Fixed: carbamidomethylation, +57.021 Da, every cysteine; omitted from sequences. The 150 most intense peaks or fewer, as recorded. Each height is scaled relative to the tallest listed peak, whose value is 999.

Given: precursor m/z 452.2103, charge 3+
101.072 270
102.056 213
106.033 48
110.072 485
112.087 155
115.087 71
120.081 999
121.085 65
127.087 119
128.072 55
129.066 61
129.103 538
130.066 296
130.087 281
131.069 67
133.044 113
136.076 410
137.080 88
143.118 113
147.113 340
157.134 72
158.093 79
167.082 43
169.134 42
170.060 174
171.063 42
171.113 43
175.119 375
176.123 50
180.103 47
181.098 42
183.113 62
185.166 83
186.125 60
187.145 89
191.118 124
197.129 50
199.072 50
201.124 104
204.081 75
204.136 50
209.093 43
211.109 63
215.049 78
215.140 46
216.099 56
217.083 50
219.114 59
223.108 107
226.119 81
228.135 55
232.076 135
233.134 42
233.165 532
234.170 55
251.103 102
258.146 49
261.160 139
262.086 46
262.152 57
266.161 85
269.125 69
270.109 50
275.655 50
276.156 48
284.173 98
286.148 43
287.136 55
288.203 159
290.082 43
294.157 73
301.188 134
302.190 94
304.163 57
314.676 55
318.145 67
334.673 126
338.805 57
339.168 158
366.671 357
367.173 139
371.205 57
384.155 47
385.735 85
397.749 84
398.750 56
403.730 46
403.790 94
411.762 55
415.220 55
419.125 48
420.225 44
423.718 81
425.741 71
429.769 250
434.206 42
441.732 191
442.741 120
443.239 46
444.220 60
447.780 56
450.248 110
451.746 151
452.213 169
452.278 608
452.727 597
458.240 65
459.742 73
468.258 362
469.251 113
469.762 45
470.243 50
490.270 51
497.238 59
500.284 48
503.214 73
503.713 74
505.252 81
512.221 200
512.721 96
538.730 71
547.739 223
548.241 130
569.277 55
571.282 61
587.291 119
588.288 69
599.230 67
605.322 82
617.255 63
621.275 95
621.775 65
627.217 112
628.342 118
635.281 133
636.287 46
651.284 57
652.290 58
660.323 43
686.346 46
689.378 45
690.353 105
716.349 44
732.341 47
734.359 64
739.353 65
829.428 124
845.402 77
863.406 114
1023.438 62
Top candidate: LFACEEHPSHK, 99%
PTMs: only the fixed ones
Elemental formula: C59H87N17O18S
Monoisotopic mass: 1353.6136 Da
Explained intensity: 36%
Backbone bonds with an ion: 9 of 10
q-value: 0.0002
Precursor neutral mass: 1353.609 Da
Residues whose order the peaks leave open: L1-F2
Peaks accounted for: imm E (102.056), imm H (110.072), imm F (120.081), imm F iso1 (121.085), y(1)-H2O (129.103), y(1)-NH3 (130.087), imm C(cam) (133.044), y(1) (147.113), y(4)-NH3++ (226.119), a(2) (233.165), a(2) iso1 (234.170), b(2) (261.160), y(2)-H2O (266.161), y(2) (284.173), y(5)-H2O++ (294.157), y(3) (371.205), internal CEE (419.125), y(4)-H2O (450.248), precursor+++ (452.213), y(4) (468.258), y(8)-H2O++ (503.214), y(8)-NH3++ (503.713), y(8)++ (512.221), y(8)++ iso1 (512.721), y(9)-H2O++ (538.730), y(9)++ (547.739), y(9)++ iso1 (548.241), y(5) (605.322), b(5) (621.275), y(6)-H2O (716.349), y(6) (734.359), y(7)-H2O (845.402), y(7) (863.406), y(8) (1023.438)

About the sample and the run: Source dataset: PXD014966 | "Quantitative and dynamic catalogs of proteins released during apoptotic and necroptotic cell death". The material is from Homo sapiens. Experimental condition: time: 7 h; method: label-free. Digest: trypsin. For these spectra the fragmentation method was HCD.